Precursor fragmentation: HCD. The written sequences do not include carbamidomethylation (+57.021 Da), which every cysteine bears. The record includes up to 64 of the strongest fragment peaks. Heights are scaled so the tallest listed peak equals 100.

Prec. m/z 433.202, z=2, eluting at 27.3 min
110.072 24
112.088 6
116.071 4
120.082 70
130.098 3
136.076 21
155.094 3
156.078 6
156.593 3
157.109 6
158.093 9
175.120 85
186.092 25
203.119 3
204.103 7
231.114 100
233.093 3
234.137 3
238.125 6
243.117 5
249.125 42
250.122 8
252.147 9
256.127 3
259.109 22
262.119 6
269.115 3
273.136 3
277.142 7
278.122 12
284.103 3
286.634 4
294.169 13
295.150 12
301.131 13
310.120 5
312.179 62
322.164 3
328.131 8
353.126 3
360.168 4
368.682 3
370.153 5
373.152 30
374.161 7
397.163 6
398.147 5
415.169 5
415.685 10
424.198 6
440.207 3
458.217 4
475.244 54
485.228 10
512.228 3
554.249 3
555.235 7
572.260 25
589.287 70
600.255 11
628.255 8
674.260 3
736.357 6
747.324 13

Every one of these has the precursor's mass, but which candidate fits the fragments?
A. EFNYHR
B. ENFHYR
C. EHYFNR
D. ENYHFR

A

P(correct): 99%
Matched peaks:
- H immonium, 110.07
- R-NH3 immonium, 112.09
- F immonium, 120.08
- Y immonium, 136.08
- y1-H2O, 157.11
- y1-NH3, 158.09
- y1, 175.12
- a2, 249.13
- b2-H2O, 259.11
- int(FN), 262.12
- int(YH-CO), 273.14
- y4-NH3 2+, 286.63
- y2-H2O, 294.17
- y4 2+, 295.15
- int(YH), 301.13
- y2, 312.18
- y5-NH3 2+, 360.17
- y5 2+, 368.68
- b3-H2O, 373.15
- parent-H2O 2+, 424.20
- y3-NH3, 458.22
- y3, 475.24
- y4-NH3, 572.26
- y4, 589.29
- b5-NH3, 674.26
- y5, 736.36